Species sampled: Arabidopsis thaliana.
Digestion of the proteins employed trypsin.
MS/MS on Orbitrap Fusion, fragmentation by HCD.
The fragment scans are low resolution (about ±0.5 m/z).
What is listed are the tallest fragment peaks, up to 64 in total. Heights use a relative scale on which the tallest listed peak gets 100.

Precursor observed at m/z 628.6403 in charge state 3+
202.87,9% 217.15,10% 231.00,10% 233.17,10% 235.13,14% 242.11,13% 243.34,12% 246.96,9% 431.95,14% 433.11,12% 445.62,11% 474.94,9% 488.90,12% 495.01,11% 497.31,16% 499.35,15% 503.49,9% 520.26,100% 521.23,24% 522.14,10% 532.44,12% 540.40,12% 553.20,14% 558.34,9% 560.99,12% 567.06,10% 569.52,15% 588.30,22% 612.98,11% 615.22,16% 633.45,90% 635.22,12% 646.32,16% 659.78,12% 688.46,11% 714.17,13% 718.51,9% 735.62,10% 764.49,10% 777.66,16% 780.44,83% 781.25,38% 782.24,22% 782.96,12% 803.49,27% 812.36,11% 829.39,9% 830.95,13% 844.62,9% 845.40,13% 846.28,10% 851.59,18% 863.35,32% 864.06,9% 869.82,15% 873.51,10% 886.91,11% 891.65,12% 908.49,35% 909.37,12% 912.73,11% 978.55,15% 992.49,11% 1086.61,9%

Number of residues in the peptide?
It has 15 residues.

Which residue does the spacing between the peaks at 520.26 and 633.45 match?
The interval measures 113.19 and matches leucine or isoleucine (L/I), residue mass 113.08.

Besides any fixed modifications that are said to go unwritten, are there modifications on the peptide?
Yes, it has oxidation on M2.

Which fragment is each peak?
217.15 y3^2+ | 520.26 y4 | 633.45 y5 | 780.44 y6 | 908.49 y7 | 812.36 y13^2+ | 863.35 b7 | 488.90 b8^2+ | 845.40 b7-H2O | 233.17 a2 | 521.23 y4 isotope | 781.25 y6 isotope | 909.37 y7 isotope

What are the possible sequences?
LM[Oxidation]DKETELQFISEER (confidence 99%)